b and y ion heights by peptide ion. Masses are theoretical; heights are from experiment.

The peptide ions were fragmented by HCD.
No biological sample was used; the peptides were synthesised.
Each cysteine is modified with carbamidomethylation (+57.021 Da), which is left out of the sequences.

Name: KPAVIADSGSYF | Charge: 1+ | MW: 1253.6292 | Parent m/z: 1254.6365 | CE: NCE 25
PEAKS
226.15; 6% [b2] / 297.19; 7% [b3] / 396.26; 24% [b4] / 509.34; 64% [b5] / 560.24; 3% [y5] /
580.38; 46% [b6] / 695.41; 96% [b7] / 746.30; 3% [y7] / 782.44; 38% [b8] / 839.46; 25% [b9] /
859.38; 10% [y8] / 926.49; 53% [b10] / 958.45; 6% [y9] / 1029.49; 13% [y10] / 1089.56; 100% [b11] /
1126.54; 19% [y11]

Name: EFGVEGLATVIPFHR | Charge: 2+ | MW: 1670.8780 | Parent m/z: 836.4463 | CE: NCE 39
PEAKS
175.12; 40% [y1] / 277.12; 15% [b2] / 312.18; 12% [y2] / 334.14; 32% [b3] / 433.21; 5% [b4] /
459.25; 5% [y3] / 556.30; 100% [y4] / 562.25; 1% [b5] / 619.27; 1% [b6] / 669.38; 31% [y5] /
732.36; 2% [b7] / 768.45; 21% [y6] / 869.50; 44% [y7] / 940.54; 65% [y8] / 1053.62; 13% [y9] /
1110.64; 48% [y10] / 1239.68; 42% [y11] / 1338.75; 3% [y12] / 1395.77; 8% [y13]

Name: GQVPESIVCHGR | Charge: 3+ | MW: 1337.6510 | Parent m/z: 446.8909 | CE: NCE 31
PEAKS
175.12; 8% [y1] / 186.09; 100% [b2] / 232.14; 8% [y2] / 265.12; 1% [y4^2] / 285.16; 9% [b3] /
314.65; 4% [y5^2] / 369.20; 10% [y3] / 371.19; 3% [y6^2] / 414.71; 15% [y7^2] / 479.23; 11% [y8^2] /
527.76; 95% [y9^2] / 529.23; 29% [y4] / 577.29; 11% [y10^2] / 628.30; 41% [y5] / 741.38; 15% [y6] /
828.41; 62% [y7] / 957.46; 28% [y8] / 1054.51; 2% [y9]

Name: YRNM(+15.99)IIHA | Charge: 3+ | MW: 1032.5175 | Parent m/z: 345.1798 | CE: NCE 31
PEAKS
160.59; 1% [b2^2] / 217.61; 4% [b3^2] / 227.11; 100% [y2] / 291.13; 5% [b4^2] / 320.17; 35% [b2] /
340.20; 41% [y3] / 434.21; 93% [b3] / 435.73; 6% [y7^2] / 453.28; 8% [y4] / 581.25; 11% [b4] /
694.33; 2% [b5]

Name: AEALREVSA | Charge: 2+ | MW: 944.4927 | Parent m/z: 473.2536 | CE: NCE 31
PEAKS
177.09; 30% [y2] / 201.09; 40% [b2] / 272.12; 8% [b3] / 335.68; 2% [b6^2] / 561.30; 11% [y5] /
670.35; 22% [b6] / 674.38; 23% [y6] / 745.42; 100% [y7] / 769.42; 17% [b7] / 856.45; 10% [b8] /
874.46; 10% [y8]